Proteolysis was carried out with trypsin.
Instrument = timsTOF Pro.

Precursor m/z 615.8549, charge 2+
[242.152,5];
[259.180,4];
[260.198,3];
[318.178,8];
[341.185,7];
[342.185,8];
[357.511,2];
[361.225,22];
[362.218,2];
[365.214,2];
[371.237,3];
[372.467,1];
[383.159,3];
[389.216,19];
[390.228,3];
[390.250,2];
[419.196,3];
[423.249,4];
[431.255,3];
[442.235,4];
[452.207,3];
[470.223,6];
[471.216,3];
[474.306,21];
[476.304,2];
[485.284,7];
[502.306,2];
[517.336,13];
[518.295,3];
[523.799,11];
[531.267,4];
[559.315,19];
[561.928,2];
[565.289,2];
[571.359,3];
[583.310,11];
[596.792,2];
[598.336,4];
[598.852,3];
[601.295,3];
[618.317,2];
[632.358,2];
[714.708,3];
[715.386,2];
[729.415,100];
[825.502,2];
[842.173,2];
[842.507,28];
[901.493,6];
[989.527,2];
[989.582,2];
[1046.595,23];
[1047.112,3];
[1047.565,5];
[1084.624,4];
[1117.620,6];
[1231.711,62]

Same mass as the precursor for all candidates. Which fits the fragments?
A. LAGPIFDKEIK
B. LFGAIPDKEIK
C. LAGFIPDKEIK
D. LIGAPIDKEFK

LAGFIPDKEIK, labeled C. Ion types: b and y; matched: 10 for A, 12 for B, 15 for C and 3 for D.

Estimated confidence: confident
Ions assigned: y2 = 260.198 | y4 = 517.336 | y5 = 632.358 | y6 = 729.415 | y6++ = 365.214 | y7 = 842.507 | y8 = 989.582 | y9 = 1046.595 | y9++ = 523.799 | y10 = 1117.620 | y10++ = 559.315 | b3 = 242.152 | b4 = 389.216 | b5 = 502.306 | b10 = 1084.624 | a4 = 361.225 | internal PDK = 341.185 | internal PDKE = 470.223 | internal PDKEI = 583.310